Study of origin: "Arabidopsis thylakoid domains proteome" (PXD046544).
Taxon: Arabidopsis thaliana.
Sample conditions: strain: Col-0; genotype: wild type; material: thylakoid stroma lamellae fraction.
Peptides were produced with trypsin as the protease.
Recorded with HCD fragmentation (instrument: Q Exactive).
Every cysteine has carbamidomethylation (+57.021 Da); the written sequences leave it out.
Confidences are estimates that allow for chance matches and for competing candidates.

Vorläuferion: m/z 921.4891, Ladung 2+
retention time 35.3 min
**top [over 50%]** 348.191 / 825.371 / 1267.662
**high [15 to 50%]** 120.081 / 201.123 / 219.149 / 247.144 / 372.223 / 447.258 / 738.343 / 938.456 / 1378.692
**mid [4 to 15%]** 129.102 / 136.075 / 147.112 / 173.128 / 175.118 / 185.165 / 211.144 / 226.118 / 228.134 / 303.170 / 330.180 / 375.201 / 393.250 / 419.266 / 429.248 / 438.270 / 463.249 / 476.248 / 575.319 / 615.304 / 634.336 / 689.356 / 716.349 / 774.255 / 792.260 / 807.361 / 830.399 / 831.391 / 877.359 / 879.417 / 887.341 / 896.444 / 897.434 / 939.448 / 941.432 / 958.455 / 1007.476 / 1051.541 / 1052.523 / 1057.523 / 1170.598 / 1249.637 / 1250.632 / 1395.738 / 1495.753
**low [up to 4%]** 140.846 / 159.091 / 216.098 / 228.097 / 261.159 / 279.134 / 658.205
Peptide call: SLFVQPLVQNTNEPQK
How sure: high
Elemental formula: C82H132N22O26
Calculated mass: 1840.9683 Da
Mass error: -2.5 ppm
Share of listed intensity explained: 68%
Bond coverage: 12 of 15
Precursor neutral mass: 1840.964 Da
Stretches of unproven order: S1-L2, N12-E13, P14-Q15
Peaks accounted for: F immonium 120.081, y1-H2O 129.102, y1 147.112, a2 173.128, b2 201.123, internal-PL 211.144, internal-NT 216.098, internal-FV-CO 219.149, internal-QP 226.118, internal-VQ 228.134, internal-FV 247.144, internal-LF 261.159, b3-H2O 330.180, b3 348.191, y3 372.223, internal-FVQ 375.201, a4 419.266, b4-H2O 429.248, internal-VQPL 438.270, b4 447.258, b5 575.319, y5 615.304, y11 2+ 634.336, y12-H2O 2+ 689.356, y6 716.349, y7 830.399, y8-NH3 941.432, y8 958.455, y9 1057.523, y10 1170.598, y11-NH3 1250.632, y11 1267.662, y12-NH3 1378.692